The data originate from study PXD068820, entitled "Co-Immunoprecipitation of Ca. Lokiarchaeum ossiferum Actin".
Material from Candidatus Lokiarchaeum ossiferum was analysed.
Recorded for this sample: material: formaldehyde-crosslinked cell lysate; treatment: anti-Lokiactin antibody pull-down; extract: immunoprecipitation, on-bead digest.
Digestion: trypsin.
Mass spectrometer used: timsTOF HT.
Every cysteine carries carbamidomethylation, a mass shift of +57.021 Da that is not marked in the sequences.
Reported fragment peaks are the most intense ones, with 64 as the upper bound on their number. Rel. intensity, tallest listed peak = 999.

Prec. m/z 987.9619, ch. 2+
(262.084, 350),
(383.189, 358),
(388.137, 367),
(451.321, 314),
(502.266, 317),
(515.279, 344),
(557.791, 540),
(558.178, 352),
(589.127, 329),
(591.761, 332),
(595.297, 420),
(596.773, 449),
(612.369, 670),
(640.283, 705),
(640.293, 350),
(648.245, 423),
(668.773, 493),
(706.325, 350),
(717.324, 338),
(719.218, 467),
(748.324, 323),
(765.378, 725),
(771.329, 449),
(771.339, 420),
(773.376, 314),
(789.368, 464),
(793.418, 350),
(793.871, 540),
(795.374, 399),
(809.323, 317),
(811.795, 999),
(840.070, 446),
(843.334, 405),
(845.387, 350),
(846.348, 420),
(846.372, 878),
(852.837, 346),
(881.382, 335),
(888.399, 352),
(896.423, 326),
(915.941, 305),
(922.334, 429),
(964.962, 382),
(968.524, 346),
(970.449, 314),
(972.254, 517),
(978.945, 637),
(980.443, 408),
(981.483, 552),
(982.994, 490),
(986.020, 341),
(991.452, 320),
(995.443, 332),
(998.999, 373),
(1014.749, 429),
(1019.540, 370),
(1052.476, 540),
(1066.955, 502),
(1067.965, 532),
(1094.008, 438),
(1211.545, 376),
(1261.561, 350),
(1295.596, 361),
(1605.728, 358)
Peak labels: [(515.28, "b6"), (596.77, "y10-H2O(2+)"), (640.28, "y11-H2O(2+)"), (640.29, "y5"), (765.38, "b8"), (771.34, "y6"), (846.37, "y15(2+)"), (978.95, "p-H2O(2+)"), (981.48, "y8")]
Likeliest peptide: AIVSSGYSNDPIMSNYEK [probable]
Mods: none | Chemical formula: C85H131N21O31S | Intensity explained: 18% | Cleavages seen: 6 of 17 | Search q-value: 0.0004 | Organism: Candidatus Lokiarchaeum | Precursor neutral mass: 1973.909 Da